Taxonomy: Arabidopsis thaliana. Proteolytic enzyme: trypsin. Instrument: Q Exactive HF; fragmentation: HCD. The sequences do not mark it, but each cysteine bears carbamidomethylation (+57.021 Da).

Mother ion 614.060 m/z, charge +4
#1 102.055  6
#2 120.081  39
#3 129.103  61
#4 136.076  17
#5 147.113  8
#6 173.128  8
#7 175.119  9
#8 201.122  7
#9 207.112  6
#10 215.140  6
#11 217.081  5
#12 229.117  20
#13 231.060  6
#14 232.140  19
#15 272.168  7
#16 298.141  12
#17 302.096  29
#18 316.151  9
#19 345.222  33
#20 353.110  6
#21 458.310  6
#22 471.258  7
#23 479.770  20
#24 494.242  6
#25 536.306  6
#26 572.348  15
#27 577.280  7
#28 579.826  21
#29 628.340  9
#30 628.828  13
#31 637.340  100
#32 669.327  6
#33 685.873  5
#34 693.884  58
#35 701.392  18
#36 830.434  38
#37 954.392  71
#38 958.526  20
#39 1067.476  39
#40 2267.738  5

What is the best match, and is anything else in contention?
KMSFTEDDIIDSIKEENLIGR (prob. 99%)

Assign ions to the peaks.
175.119 y1+ | 232.140 y2+ | 345.222 y3+ | 458.310 y4+ | 572.348 y5+ | 701.392 y6+ | 830.434 y7+ | 958.526 y8+ | 479.770 y8++ | 536.306 y9++ | 579.826 y10++ | 637.340 y11++ | 693.884 y12++ | 494.242 b4+ | 954.392 b8+ | 1067.476 b9+ | 471.258 y8-NH3++ | 628.340 y11-H2O++ | 628.828 y11-NH3++ | 577.280 b5-H2O+ | 173.128 SI-CO internal | 201.122 SI internal | 229.117 DI internal | 231.060 DD internal | 298.141 IDS-H2O internal | 316.151 IDS internal | 102.055 E immonium | 120.081 F immonium

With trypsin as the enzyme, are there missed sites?
Yes, 2: after K1 and K14.

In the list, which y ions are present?
y1, y2, y3, y4, y5, y6, y7, y8, y9, y10, y11 and y12.

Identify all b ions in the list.
b4, b8 and b9.

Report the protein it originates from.
Receptor-like protein kinase 7 (RLK7, F4I2N7), residues 654 to 674; number of other genes with the same peptide: 2.